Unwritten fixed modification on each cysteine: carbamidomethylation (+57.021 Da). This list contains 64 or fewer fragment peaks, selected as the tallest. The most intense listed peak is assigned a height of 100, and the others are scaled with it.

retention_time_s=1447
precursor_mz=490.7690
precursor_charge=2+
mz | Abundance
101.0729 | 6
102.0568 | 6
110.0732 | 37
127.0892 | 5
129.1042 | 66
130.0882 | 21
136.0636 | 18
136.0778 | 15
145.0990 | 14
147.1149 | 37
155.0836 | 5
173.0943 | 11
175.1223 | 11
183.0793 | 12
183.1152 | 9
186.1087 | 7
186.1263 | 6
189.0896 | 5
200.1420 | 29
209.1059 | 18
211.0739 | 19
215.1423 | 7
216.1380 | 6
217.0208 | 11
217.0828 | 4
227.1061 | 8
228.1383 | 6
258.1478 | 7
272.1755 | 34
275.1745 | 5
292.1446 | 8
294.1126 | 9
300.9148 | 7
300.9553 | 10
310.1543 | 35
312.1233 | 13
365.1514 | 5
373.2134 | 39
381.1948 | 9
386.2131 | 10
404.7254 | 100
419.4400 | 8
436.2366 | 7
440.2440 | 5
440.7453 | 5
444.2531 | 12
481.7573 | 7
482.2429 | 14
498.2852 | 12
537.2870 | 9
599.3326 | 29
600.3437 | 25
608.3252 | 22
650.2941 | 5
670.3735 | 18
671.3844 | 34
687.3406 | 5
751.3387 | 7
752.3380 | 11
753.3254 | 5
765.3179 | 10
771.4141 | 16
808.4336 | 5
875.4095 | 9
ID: TAHAGVAPEK
Match confidence: near certain, 99%
Mods: none | Share of listed intensity explained: 56% | Bond coverage: 7 of 9 | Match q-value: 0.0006 | Observed mass: 979.523 Da | Specificity: one end was not made by the enzyme | Residues whose order the peaks leave open: G5-V6, P8-E9
Fragment matches:
m/z 102.0568: Imm-E
m/z 110.0732: Imm-H
m/z 129.1042: y1-H2O
m/z 130.0882: y1-NH3
m/z 145.0990: a2
m/z 147.1149: y1
m/z 155.0836: b2-H2O
m/z 173.0943: b2
m/z 209.1059: internal-AH
m/z 227.1061: internal-PE
m/z 228.1383: internal-AGV
m/z 258.1478: y2-H2O
m/z 292.1446: b3-H2O
m/z 310.1543: b3
m/z 373.2134: y3
m/z 381.1948: b4
m/z 404.7254: y8++
m/z 440.2440: y9++
m/z 444.2531: y4
m/z 481.7573: precursor-H2O++
m/z 537.2870: b6
m/z 600.3437: y6
m/z 608.3252: b7
m/z 671.3844: y7
m/z 808.4336: y8

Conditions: Sample conditions: material: bacterial cells; medium: meat simulation medium; time: exponential growth phase. The digestion used trypsin. The spectra come from Q Exactive HF-X, and fragmentation was by HCD.